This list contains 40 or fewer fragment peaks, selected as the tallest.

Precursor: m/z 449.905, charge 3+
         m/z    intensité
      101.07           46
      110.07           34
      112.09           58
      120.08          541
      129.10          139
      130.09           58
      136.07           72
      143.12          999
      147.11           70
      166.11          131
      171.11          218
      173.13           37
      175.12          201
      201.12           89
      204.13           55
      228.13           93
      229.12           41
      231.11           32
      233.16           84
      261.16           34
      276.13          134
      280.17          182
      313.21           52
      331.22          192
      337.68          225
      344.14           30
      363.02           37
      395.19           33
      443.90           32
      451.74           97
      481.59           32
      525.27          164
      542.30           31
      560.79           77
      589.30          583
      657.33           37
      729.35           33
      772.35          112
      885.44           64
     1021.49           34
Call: GLGAFLDDLDRR
Confidence in the match: near certain, 99%
Mods: none | Elemental formula: C58H94N18O19 | Matched intensity: 87% | Bonds covered: 9 of 11 | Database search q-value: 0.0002 | Observed mass: 1346.693 Da
Assignments:
a2: 143.12
y10++: 589.30
F immonium: 120.08
y5++: 337.68
b2: 171.11
y1: 175.12
y2: 331.22
y4++: 280.17
y8++: 525.27
int. GAF: 276.13
y2++: 166.11
y6-NH3: 772.35
y7++: 451.74
b3: 228.13
int. LD-CO: 201.12
int. FL-CO: 233.16
y9++: 560.79
y7-NH3: 885.44
R-NH3 immonium: 112.09
y2-H2O: 313.21
int. LD: 229.12
y5-NH3: 657.33
int. FL: 261.16
y6++: 395.19
prec-H2O+++: 443.90
y4-NH3: 542.30
int. LDD: 344.14

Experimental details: Palaeoproteomic analysis of dental calculus from premodern commoners buried in an urban cemetery, used to identify dietary proteins and assess the accessibility of food items. Calculus from each individual was extracted separately, and EDTA and pellet fractions were analysed by LC-MS/MS alongside bone collagen stable isotope analysis. Sample conditions: organism: Homo sapiens; material: dental calculus (archaeological). Peptides were generated by digestion with trypsin. The spectra come from Q Exactive Plus, and fragmentation was by HCD.